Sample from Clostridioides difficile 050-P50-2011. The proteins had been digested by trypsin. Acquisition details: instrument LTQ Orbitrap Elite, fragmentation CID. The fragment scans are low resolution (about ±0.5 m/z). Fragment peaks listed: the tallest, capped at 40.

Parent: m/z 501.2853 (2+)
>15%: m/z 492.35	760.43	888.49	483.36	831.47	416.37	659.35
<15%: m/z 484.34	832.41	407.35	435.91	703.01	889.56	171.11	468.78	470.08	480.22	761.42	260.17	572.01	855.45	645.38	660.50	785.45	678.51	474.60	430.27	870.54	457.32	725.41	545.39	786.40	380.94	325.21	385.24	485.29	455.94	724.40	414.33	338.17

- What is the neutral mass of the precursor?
  Applying (m/z − 1.00728) × 2 yields 1000.556 Da.

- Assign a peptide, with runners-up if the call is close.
  LGATNDGIIK
Confidence in the match: firm

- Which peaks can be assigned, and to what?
  precursor-18^2 at 492.35, y7 at 760.43, y9 at 888.49, y8 at 831.47, y8^2 at 416.37, y6 at 659.35, y8-18^2 at 407.35, y9-18^2 at 435.91, y9 13C at 889.56, b2 at 171.11, y7 13C at 761.42, y2 at 260.17, b9 at 855.45, y6 13C at 660.50, y4 at 430.27, y9-18 at 870.54, b5 at 457.32, b8-17 at 725.41, y5 at 545.39, b4-18 at 325.21, b8-18 at 724.40